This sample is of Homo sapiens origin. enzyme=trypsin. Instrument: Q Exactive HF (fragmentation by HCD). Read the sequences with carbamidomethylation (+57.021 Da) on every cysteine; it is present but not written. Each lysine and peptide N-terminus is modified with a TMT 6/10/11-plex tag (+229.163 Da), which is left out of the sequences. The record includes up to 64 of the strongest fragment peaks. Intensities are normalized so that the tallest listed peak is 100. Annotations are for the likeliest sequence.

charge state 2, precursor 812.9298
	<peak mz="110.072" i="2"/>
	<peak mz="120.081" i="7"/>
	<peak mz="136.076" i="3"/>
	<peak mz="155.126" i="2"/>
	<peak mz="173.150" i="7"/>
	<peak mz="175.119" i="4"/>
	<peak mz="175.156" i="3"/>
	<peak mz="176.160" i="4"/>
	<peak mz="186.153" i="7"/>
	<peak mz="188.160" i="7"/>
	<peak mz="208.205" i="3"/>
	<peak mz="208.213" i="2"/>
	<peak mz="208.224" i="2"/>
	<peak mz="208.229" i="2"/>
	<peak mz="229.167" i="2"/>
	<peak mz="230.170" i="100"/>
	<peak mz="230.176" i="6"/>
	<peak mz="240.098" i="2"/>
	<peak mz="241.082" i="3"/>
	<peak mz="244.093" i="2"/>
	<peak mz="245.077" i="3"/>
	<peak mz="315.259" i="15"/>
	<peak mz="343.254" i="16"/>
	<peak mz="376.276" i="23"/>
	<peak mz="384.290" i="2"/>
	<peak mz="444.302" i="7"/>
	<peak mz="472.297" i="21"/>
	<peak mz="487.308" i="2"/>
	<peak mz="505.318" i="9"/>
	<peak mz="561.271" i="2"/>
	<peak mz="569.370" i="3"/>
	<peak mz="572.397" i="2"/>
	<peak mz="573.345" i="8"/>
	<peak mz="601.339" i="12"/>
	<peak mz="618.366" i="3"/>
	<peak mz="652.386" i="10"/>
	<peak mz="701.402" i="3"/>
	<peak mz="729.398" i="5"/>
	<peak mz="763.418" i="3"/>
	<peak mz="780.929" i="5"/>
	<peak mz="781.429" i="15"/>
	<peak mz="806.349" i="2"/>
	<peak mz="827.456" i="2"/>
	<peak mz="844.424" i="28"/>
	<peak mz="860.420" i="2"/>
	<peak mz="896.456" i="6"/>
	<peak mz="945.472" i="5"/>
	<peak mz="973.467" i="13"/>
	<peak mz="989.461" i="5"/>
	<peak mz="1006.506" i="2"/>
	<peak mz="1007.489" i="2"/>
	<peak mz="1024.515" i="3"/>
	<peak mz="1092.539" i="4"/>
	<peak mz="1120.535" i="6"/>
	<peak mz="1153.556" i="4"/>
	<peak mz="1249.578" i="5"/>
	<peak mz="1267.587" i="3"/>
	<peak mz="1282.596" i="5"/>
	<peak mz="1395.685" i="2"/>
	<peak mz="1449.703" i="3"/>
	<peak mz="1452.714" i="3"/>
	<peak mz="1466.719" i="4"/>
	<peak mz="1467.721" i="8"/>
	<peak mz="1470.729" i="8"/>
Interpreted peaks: 376.276 y1 +K, 505.318 y2 +E, 652.386 y3 +F, 781.429 y4 +E, 896.456 y5 +D, 1024.515 y6 +Q, 1153.556 y7 +E, 1282.596 y8 +E, 343.254 b1 +L, 472.297 b2 +E, 601.339 b3 +E, 729.398 b4 +Q, 844.424 b5 +D, 973.467 b6 +E, 1120.535 b7 +F, 1249.578 b8 +E, 487.308 y2-H2O, 763.418 y4-H2O, 1006.506 y6-H2O, 1007.489 y6-NH3, 315.259 a1, 444.302 a2, 573.345 a3, 701.402 a4, 945.472 a6, 1092.539 a7, 244.093 int(QD), 245.077 int(DE), 120.081 F immonium, 230.170 whole tag
Candidates, best first:
- LEEQDEFEK (confidence 99%)
Modifications: only the fixed ones
Monoisotopic mass: 1623.8398 Da
Precursor error: +3.3 ppm
Explained intensity: 74%
Backbone bonds with an ion: 8 of 8
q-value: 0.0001
Protein: Phosphatidylinositol-3-phosphatase SAC1 (SACM1L, Q9NTJ5)
Observed mass: 1623.845 Da
Stretches of unproven order: none